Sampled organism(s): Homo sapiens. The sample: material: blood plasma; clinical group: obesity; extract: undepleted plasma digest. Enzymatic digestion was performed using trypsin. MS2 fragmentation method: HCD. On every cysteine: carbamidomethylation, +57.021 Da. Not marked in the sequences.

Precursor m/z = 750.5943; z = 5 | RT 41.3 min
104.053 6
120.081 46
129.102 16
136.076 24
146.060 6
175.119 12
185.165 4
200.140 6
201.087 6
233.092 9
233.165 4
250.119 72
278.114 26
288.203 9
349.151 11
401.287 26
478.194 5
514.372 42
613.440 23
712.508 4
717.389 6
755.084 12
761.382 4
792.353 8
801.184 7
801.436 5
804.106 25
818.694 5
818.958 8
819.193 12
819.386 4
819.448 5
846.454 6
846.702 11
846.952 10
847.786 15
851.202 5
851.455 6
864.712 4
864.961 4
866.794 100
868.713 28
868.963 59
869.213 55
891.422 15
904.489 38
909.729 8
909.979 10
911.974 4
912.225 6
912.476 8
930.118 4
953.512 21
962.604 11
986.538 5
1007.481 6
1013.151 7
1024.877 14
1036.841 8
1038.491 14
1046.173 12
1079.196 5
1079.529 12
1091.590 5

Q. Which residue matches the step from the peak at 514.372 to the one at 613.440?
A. The observed gap, 99.068, agrees with the residue mass of valine (V), 99.068.

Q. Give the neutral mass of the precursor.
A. 3747.935 Da, from (m/z − 1.00728) × 5.

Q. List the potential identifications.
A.
#1 NYAEAKDVFLGMFLYEYARRHPDYSVVLLLR 0.99

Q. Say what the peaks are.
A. 175.12 (y1), 288.20 (y2), 401.29 (y3), 514.37 (y4), 613.44 (y5), 712.51 (y6), 962.60 (y8), 717.39 (y17+++), 755.08 (y18+++), 804.11 (y19+++), 847.79 (y20+++), 866.79 (y21+++), 904.49 (y22+++), 953.51 (y23+++), 986.54 (y24+++), 1024.88 (y25+++), 278.11 (b2), 349.15 (b3), 478.19 (b4), 792.35 (b7), 891.42 (b8), 1038.49 (b9), 1013.15 (b25+++), 1046.17 (b26+++), 1079.20 (b27+++), 250.12 (a2), 200.14 (internal AK), 201.09 (internal AE), 104.05 (Imm-M), 120.08 (Imm-F), 136.08 (Imm-Y), 1079.53 (b27+++ isotope)

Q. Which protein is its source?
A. Albumin (ALB, P02768), residues 342 to 372.